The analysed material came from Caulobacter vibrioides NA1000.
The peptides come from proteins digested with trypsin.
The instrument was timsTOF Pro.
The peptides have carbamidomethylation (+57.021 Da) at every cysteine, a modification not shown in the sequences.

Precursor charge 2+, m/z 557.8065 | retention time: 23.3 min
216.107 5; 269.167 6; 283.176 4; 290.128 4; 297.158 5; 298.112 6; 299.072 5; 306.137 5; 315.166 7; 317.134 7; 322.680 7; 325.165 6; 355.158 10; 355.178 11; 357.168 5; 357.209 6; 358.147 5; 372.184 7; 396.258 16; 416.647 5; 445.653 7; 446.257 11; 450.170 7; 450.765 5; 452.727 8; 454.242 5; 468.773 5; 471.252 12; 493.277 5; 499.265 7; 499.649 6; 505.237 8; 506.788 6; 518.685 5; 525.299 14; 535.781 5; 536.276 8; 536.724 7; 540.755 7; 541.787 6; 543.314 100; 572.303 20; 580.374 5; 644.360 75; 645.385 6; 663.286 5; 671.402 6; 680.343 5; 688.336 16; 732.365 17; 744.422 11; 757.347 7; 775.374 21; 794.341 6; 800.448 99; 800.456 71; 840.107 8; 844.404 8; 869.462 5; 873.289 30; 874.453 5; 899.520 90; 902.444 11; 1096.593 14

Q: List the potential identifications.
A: SQVGVTPGLKE
Estimated confidence: confident, 99%

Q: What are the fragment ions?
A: 297.158 b(3)-H2O; 315.166 b(3); 322.680 y(6)(2+); 355.158 b(4)-NH3; 372.184 b(4); 396.258 int PGLK; 446.257 y(4); 471.252 b(5); 525.299 y(5)-H2O; 543.314 y(5); 572.303 b(6); 644.360 y(6); 800.448 y(8); 899.520 y(9)

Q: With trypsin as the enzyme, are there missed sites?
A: 1; cleavage was missed after K10.